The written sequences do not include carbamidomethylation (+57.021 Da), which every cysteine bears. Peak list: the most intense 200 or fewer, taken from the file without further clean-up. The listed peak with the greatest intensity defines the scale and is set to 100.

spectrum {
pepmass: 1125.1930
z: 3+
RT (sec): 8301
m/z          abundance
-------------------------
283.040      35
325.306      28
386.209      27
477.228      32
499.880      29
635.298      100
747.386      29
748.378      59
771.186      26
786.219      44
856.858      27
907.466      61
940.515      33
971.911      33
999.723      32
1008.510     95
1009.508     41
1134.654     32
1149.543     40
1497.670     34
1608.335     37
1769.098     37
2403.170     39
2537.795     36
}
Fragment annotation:
| m/z | ion |
|---|---|
| 477.228 | y4+ |
| 635.298 | y6+ +GT |
| 748.378 | y7+ +L |
| 1149.543 | y11+ |
| 1497.670 | y14+ +TCS |
| 940.515 | b9-NH3+ |
Peptide candidates:
1) TILTVNDLSIENDIGDYTCSGTNELGTNTDK: 60%

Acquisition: Taxon: Sparus aurata. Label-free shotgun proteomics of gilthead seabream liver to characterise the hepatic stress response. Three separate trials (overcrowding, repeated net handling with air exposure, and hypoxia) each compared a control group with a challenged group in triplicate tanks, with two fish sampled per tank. The sample: material: liver; trial: net handling; time: 45 days. The proteins underwent trypsin digestion. Instrument: Q Exactive.